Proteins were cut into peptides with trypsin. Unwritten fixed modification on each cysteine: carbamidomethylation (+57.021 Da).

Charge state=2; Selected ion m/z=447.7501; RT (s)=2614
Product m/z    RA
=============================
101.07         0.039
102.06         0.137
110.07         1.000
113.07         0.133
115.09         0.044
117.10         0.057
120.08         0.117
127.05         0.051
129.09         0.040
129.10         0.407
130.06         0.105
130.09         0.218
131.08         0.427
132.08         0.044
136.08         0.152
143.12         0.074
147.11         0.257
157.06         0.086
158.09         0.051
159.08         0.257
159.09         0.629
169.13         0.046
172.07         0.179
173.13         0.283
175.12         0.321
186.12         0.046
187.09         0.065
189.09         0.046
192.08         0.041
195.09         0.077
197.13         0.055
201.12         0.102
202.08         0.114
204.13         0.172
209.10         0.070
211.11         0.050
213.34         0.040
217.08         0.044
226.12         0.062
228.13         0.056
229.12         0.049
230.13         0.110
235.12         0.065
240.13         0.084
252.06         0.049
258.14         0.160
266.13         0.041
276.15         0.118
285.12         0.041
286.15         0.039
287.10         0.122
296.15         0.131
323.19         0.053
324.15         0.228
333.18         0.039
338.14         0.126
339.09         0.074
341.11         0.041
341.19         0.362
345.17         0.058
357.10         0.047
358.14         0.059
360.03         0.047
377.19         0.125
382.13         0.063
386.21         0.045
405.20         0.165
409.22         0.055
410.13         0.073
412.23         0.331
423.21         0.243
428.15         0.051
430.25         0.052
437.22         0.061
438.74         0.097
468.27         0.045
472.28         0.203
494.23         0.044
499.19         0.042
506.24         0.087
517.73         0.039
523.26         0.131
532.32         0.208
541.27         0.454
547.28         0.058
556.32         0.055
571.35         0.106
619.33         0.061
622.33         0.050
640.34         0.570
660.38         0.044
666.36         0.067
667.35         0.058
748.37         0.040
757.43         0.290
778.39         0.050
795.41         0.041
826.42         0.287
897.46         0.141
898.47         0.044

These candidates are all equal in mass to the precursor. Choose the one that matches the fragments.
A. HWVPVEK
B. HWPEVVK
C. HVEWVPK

A = HWVPVEK. Matched b and y ion counts: 9 for A, 5 for B and 3 for C.

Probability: 90%
Assignments:
- E immonium, 102.06
- H immonium, 110.07
- y1-H2O+, 129.10
- y1-NH3+, 130.09
- y1+, 147.11
- W immonium, 159.09
- y2-H2O+, 258.14
- y2+, 276.15
- a2+, 296.15
- b2+, 324.15
- b3-H2O+, 405.20
- b3+, 423.21
- precursor-H2O++, 438.74
- y4+, 472.28
- y5+, 571.35
- b5+, 619.33
- b6+, 748.37
- y6+, 757.43